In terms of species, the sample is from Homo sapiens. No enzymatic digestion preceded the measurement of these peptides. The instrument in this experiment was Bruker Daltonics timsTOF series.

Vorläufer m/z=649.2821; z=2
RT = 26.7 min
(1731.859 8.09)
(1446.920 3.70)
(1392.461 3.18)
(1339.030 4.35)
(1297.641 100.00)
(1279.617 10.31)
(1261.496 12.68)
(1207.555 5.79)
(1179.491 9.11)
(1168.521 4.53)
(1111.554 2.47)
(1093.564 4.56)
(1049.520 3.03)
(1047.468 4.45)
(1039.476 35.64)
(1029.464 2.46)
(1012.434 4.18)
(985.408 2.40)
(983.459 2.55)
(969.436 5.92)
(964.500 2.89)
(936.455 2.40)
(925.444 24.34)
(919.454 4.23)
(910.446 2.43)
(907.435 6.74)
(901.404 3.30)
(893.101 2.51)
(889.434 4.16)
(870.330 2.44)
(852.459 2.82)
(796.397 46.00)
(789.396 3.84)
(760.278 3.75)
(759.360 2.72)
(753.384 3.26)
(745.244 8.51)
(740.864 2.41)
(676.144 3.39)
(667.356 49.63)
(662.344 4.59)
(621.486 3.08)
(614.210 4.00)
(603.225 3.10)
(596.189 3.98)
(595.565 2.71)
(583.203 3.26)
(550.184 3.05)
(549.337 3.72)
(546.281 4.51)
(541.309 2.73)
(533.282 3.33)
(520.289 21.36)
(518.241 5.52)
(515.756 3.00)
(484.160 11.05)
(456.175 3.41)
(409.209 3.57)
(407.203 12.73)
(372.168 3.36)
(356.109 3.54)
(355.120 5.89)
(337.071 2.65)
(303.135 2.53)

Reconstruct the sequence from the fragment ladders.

The precursor ion (m/z 649.2821, charge 2+) has a neutral mass of 1296.550 Da.

y ladder from the C-terminus, baseline water + proton = 19.018:
y ion 407.203: +388.185 = an unresolved gap
y ion 520.289: +113.086 = L/I
y ion 667.356: +147.067 = F
y ion 796.397: +129.041 = E
y ion 925.444: +129.047 = E
y ion 1039.476: +114.032 = N
y ion 1168.521: +129.045 = E
Going from the last y ion to the whole peptide (MH+): 129.04 = E

Reading, N- to C-terminus: EENEEFL[388.185 Da] (unresolved stretches are given as masses). L = Leu or Ile.

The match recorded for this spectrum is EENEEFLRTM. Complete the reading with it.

388.185 Da is RTM, whose residues add up to 388.189.
Whole peptide: calculated 1296.566 Da, measured 1296.550.

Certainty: 0.99
Assignments:
355.120 → b3-H2O
356.109 → b3-NH3
407.203 → y3
484.160 → b4-H2O
520.289 → y4
667.356 → y5
760.278 → b6-H2O
796.397 → y6
907.435 → y7-H2O
925.444 → y7
1029.464 → b8-H2O
1039.476 → y8
1047.468 → b8
1168.521 → y9